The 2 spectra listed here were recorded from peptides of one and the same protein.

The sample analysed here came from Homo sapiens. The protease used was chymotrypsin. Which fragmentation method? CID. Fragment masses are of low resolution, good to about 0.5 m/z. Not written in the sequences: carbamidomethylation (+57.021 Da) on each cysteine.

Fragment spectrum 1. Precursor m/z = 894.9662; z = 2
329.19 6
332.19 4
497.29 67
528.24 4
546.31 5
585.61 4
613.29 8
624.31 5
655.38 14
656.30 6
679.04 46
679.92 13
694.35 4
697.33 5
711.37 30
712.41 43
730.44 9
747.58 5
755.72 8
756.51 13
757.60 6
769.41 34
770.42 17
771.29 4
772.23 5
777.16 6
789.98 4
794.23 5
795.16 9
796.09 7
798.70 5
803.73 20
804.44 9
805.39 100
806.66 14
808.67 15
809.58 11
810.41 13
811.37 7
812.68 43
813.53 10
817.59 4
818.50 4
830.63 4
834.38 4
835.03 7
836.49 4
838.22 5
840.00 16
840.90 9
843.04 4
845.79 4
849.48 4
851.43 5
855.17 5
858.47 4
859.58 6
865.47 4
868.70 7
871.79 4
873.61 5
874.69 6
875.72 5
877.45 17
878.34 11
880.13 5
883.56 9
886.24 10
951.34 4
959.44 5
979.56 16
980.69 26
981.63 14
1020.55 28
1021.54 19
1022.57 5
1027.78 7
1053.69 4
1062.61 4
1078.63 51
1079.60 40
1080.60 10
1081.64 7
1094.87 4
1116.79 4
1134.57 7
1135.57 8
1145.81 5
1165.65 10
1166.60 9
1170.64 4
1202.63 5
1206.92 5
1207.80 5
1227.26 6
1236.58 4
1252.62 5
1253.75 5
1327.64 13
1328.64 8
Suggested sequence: GREQLANPIVSSGNSLF
Reliability: 0.99
What each peak is:
624.31 y6
711.37 y7
810.41 y8
1020.55 y10
1134.57 y11
655.38 b6
769.41 b7
979.56 b9
1078.63 b10
1165.65 b11
1252.62 b12
712.41 b14++
812.68 b16++
694.35 y7-NH3
849.48 b8-NH3
886.24 p-H2O++
656.30 b6 M+1
770.42 b7 M+1
811.37 y8 M+1
1021.54 y10 M+1
1079.60 b10 M+1
1166.60 b11 M+1
1253.75 b12 M+1

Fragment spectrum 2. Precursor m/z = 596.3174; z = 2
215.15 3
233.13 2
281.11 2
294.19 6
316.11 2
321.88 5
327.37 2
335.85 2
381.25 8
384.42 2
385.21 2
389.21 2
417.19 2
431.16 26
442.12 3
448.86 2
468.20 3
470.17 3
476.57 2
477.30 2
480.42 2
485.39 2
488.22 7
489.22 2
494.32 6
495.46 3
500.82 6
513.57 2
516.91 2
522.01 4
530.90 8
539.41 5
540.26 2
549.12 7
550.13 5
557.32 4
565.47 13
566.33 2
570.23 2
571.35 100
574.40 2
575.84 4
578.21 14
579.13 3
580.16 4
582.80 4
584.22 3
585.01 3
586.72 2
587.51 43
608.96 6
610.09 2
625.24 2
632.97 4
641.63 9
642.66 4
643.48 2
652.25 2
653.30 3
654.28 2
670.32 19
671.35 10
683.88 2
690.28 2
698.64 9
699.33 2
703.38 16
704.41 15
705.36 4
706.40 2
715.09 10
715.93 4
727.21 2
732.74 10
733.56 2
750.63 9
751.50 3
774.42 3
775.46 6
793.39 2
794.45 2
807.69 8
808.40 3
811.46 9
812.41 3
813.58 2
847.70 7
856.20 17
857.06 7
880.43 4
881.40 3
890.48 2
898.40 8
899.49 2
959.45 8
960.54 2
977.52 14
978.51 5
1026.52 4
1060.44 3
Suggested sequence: VDSDAPILSKF
Reliability: 0.99
What each peak is:
294.19 y2
381.25 y3
494.32 y4
704.41 y6
775.46 y7
890.48 y8
977.52 y9
215.15 b2
488.22 b5
811.46 b8
898.40 b9
1026.52 b10
959.45 y9-H2O
470.17 b5-H2O
880.43 b9-H2O
670.32 a7
587.51 p-H2O++
489.22 b5 M+1
495.46 y4 M+1
705.36 y6 M+1
812.41 b8 M+1
881.40 b9-H2O M+1
899.49 b9 M+1
978.51 y9 M+1

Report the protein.
Cubilin (CUBN, O60494).